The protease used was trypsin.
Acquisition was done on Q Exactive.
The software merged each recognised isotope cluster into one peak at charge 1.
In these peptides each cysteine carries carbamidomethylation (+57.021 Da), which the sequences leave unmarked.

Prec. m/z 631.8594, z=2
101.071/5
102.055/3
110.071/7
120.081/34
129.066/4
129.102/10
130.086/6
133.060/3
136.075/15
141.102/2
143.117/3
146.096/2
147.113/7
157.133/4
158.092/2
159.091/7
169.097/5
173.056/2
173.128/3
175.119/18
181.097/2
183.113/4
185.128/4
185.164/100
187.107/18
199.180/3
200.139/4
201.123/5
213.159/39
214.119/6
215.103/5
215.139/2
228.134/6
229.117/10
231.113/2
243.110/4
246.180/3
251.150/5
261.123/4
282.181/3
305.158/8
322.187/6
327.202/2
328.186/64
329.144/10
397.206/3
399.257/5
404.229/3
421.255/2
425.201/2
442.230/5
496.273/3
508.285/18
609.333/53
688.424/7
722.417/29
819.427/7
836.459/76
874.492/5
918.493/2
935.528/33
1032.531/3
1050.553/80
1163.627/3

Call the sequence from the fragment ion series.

The precursor is at m/z 631.8594, its charge is 2+, and its neutral mass is 1261.704 Da.

y ladder (C-terminus first), start = water + proton (19.018):
y1 175.119: +156.101 = R
y2 322.187: +147.068 = F
y3 421.255: +99.068 = V
y4 508.285: +87.030 = S
y5 609.333: +101.048 = T
y6 722.417: +113.084 = L/I
y7 836.459: +114.042 = N
y8 935.528: +99.069 = V
y9 1050.553: +115.025 = D
From the end of the y ladder to the whole peptide (MH+): 212.16 = maybe L/I + V; order not shown

Beginning at a proton (1.007), read the b ions from the N-terminus:
b2 213.159: +212.152 = maybe L/I + V; order not shown
b3 328.186: +115.027 = D

Together the steps give <gap 212.152>DVNLTSVFR, with each open stretch written as its mass. L stands for leucine or isoleucine, which have the same mass.

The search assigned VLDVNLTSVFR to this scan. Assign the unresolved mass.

212.152 Da is VL, whose residues add up to 212.152.
Peptide mass: 1261.703 Da (calculated).

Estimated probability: 99%
Identified fragments:
y1+	175.12
y2+	322.19
y3+	421.26
y4+	508.29
y5+	609.33
y6+	722.42
y7+	836.46
y8+	935.53
y9+	1050.55
b2+	213.16
b3+	328.19
y1-NH3+	158.09
y2-NH3+	305.16
y3-NH3+	404.23
y7-NH3+	819.43
y8-NH3+	918.49
a2+	185.16
int SV-H2O	169.10
int SV	187.11
int NL-CO	200.14
int LD-CO	201.12
int VN	214.12
int DV	215.10
int LT	215.14
int NL	228.13
int LD	229.12
int VNL	327.20
int DVN	329.14
int LDVN	442.23
imm. F	120.08